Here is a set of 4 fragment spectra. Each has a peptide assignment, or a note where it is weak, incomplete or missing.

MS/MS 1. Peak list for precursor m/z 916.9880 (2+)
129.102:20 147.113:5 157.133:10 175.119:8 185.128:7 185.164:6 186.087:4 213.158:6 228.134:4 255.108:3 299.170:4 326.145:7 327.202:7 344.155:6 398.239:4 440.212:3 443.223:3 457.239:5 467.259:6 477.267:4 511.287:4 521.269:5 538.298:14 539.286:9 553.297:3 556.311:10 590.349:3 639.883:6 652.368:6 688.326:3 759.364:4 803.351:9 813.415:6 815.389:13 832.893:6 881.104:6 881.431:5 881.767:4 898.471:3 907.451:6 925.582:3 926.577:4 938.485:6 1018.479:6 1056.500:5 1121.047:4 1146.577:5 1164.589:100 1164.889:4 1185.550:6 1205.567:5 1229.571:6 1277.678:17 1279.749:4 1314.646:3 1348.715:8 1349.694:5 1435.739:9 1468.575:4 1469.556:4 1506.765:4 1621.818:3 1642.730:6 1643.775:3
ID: VLNASAIPEGQYIDSKK
Certainty: almost certain
Chemical formula: C81H133N21O27; Precursor error: -3.6 ppm; Share of listed intensity explained: 61%; Cleavages seen: 10 of 16
Peak assignments: [(1164.589, "y10"), (129.102, "y1-H2O"), (1277.678, "y11"), (538.298, "b6-H2O"), (556.311, "b6"), (157.133, "int(AI-CO)"), (1435.739, "y13"), (539.286, "b6-NH3"), (1348.715, "y12"), (327.202, "b3"), (185.128, "int(AI)"), (938.485, "y8"), (213.158, "b2"), (185.164, "a2"), (344.155, "int(NASA)"), (652.368, "b7-NH3"), (467.259, "b5-H2O"), (1146.577, "y10-H2O"), (147.113, "y1"), (228.134, "int(LN)"), (299.170, "int(LNA)"), (477.267, "y4"), (398.239, "b4"), (1506.765, "y14"), (186.087, "int(NA)"), (590.349, "y5"), (688.326, "int(PEGQYI)")]

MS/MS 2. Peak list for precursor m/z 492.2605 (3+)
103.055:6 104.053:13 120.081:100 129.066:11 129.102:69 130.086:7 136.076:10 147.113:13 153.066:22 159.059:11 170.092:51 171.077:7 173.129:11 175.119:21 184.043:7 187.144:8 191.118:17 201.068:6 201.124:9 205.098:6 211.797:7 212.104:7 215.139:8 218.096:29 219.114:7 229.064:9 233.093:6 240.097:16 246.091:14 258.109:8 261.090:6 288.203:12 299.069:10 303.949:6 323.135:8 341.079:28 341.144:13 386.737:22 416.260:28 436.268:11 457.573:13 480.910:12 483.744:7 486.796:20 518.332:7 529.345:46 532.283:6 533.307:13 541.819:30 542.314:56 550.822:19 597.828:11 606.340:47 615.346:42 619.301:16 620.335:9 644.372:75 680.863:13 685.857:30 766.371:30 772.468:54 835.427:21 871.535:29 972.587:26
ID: NMEQTVKDLQLR
Certainty: almost certain
Chemical formula: C61H107N19O21S; Precursor error: -0.9 ppm; Share of listed intensity explained: 52%; Cleavages seen: 11 of 11
Peak assignments: [(644.372, "y5"), (542.314, "y9-NH3++"), (772.468, "y6"), (606.340, "y10-H2O++"), (529.345, "y4"), (615.346, "y10++"), (541.819, "y9-H2O++"), (218.096, "a2"), (871.535, "y7"), (416.260, "y3"), (972.587, "y8"), (386.737, "y6++"), (175.119, "y1"), (486.796, "y8++"), (550.822, "y9++"), (240.097, "int(EQ-H2O)"), (246.091, "b2"), (680.863, "y11++"), (104.053, "Imm-M"), (288.203, "y2"), (173.129, "int(TV-CO)"), (436.268, "y7++"), (229.064, "b2-NH3"), (201.124, "int(TV)"), (258.109, "int(EQ)"), (261.090, "int(ME)")]

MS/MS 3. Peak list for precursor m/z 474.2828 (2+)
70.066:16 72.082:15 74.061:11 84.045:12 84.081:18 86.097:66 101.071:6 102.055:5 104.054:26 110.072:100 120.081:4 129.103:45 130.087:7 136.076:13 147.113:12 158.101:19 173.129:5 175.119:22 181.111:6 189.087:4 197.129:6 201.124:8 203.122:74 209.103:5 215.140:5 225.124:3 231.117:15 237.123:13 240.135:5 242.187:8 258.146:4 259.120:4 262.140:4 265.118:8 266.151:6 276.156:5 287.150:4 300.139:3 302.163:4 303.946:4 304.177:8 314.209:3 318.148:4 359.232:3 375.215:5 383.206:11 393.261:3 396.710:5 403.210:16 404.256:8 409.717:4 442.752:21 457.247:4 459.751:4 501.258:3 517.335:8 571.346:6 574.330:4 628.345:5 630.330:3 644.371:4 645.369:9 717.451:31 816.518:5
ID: MVSLLKEK
Certainty: almost certain
Chemical formula: C42H78N10O12S; Precursor error: -1.2 ppm; Share of listed intensity explained: 47%; Cleavages seen: 7 of 7
Peak assignments: [(203.122, "a2"), (86.097, "Imm-L/I"), (129.103, "y1-H2O"), (717.451, "y6"), (104.054, "Imm-M"), (84.081, "Imm-K-NH3"), (231.117, "b2"), (72.082, "Imm-V"), (147.113, "y1"), (84.045, "Imm-E-H2O"), (404.256, "y3"), (517.335, "y4"), (130.087, "y1-NH3"), (816.518, "y7"), (102.055, "Imm-E"), (276.156, "y2"), (258.146, "y2-H2O"), (318.148, "b3"), (314.209, "int(SLL)"), (300.139, "b3-H2O"), (359.232, "y6++")]

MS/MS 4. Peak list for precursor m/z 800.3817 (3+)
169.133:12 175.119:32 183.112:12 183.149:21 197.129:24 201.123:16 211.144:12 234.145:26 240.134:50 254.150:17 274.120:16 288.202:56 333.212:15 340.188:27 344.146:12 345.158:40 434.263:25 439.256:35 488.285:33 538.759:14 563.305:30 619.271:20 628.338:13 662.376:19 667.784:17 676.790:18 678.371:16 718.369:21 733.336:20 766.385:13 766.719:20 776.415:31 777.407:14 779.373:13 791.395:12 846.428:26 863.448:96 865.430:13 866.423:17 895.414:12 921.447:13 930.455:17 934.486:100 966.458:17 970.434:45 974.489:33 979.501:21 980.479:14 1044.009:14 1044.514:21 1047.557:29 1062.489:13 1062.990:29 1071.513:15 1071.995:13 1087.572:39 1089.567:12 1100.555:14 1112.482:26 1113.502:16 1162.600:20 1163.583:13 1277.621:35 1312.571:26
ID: EKSEM(+15.99)KMEIDDLASNVETVSK
Certainty: about even
Also possible: EKSEMKM(+15.99)EIDDLASNVETVSK (about even)
Localization is not certain.
Peak assignments for the first candidate: [(934.486, "y9"), (863.448, "y8"), (240.134, "b2-H2O"), (1277.621, "y12"), (776.415, "y7"), (563.305, "y5"), (1062.990, "y19-NH3++"), (1047.557, "y10"), (234.145, "y2"), (846.428, "y8-NH3"), (434.263, "y4"), (1162.600, "y11"), (733.336, "b12++"), (619.271, "b10++"), (662.376, "y6"), (676.790, "b11++"), (667.784, "b11-H2O++"), (201.123, "int(TV)"), (1071.513, "y19++"), (333.212, "y3"), (1062.489, "y19-H2O++"), (183.112, "int(TV-H2O)"), (344.146, "int(IDD)")]

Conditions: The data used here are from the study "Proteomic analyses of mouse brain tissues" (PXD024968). Sample source (organism): Mus musculus. Tissue proteins run briefly into an SDS-PAGE gel, single band excised, trypsin digested; label-free shotgun LC-MS/MS on a Q Exactive HF; Mascot search against mouse SwissProt. Proteins were digested with trypsin. Setup: Q Exactive HF, HCD.